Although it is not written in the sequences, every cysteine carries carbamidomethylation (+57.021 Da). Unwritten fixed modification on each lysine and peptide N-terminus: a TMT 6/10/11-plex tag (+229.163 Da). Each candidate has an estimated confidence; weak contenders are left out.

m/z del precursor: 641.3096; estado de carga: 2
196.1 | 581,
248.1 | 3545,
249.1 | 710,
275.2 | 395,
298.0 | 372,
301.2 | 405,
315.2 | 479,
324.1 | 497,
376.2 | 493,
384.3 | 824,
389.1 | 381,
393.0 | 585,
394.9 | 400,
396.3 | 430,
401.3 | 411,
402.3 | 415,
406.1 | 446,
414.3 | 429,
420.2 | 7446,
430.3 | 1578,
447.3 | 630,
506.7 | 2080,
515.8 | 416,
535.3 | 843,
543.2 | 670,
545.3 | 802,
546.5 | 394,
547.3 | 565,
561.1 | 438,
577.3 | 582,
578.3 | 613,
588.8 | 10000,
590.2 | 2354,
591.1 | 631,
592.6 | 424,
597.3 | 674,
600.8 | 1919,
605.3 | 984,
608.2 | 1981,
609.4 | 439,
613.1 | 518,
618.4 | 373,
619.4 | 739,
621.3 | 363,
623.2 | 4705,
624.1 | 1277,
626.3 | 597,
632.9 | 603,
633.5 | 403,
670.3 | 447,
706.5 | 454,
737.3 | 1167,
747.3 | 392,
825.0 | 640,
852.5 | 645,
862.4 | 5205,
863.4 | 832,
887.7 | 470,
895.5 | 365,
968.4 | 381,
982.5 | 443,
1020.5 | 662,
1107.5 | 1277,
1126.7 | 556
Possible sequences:
  AETSEDSASR | near certain
Mods: only the fixed ones; Formula: C47[13C]4H85N14[15N]O23; Calculated mass: 1280.6047 Da; Error: -0.1 ppm; Intensity explained: 29%; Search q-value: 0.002; Precursor neutral mass: 1280.605 Da
Fragment ions:
| m/z | ion |
|---|---|
| 301.2 | b1+ |
| 315.2 | y3-H2O+ |
| 376.2 | y7++ |
| 420.2 | y4+ |
| 430.3 | b2+ |
| 535.3 | y5+ |
| 618.4 | b4+ |
| 747.3 | b5+ |
| 852.5 | y8+ |
| 862.4 | b6+ |
| 863.4 | b6+ isotope |
| 1020.5 | b8+ |
| 1107.5 | b9+ |

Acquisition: Species: Homo sapiens. Chemoproteomic target identification for a tau-aggregate clearing compound: SH-SY5Y cells were treated with photoaffinity/alkyne probe compounds with or without excess competitor compound, and probe-labelled proteins were enriched and quantified by TMT multiplexing. The study aims to find the protein targets (e.g. ER thioredoxin-domain proteins) that mediate tau aggregate clearance. The sample: strain: SH-SY5Y; material: cell lysate; extract: streptavidin enrichment of probe-labelled proteins. The sample was digested using trypsin. How were the spectra acquired? On Orbitrap Fusion Lumos, using CID. MS2 resolution: low (0.5 m/z tolerance).